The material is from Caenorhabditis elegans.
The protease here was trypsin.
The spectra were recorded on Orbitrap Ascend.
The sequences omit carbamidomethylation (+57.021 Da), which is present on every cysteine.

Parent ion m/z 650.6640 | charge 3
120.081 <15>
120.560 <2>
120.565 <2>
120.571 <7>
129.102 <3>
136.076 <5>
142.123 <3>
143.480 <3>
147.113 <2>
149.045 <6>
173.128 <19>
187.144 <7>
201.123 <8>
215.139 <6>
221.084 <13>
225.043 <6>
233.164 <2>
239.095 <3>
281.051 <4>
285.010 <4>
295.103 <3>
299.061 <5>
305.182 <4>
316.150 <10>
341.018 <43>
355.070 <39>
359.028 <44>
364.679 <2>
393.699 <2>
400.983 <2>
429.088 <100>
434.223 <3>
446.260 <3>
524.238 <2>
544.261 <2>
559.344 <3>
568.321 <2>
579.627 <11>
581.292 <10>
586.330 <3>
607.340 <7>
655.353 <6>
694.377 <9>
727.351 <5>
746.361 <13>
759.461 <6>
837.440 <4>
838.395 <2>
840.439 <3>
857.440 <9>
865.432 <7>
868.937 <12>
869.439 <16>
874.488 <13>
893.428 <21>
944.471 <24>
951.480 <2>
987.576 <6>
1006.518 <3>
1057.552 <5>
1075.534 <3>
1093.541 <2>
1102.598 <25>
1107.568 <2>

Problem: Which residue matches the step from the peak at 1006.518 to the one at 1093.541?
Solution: A residue mass of 87.032, that of serine (S), matches the observed gap of 87.023.

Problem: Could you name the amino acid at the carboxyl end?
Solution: Lysine, written K.

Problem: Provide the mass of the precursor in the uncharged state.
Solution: 1948.970 Da, calculated as (m/z − 1.00728) × 3.

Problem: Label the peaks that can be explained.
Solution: [(147.113, "y1 +K"), (305.182, "y3 +TG"), (434.223, "y4 +E"), (581.292, "y5 +F"), (694.377, "y6 +I"), (857.440, "y7 +Y"), (944.471, "y8 +S"), (1057.552, "y9 +I"), (586.330, "b5"), (746.361, "b6 +C"), (893.428, "b7 +F"), (1006.518, "b8 +I"), (1093.541, "b9 +S"), (129.102, "y1-H2O"), (568.321, "b5-H2O"), (364.679, "b6-H2O^2"), (1075.534, "b9-H2O"), (865.432, "a7"), (120.081, "imm F"), (136.076, "imm Y")]

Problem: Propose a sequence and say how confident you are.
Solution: {"RINTTCFISYIFETGK": 0.99}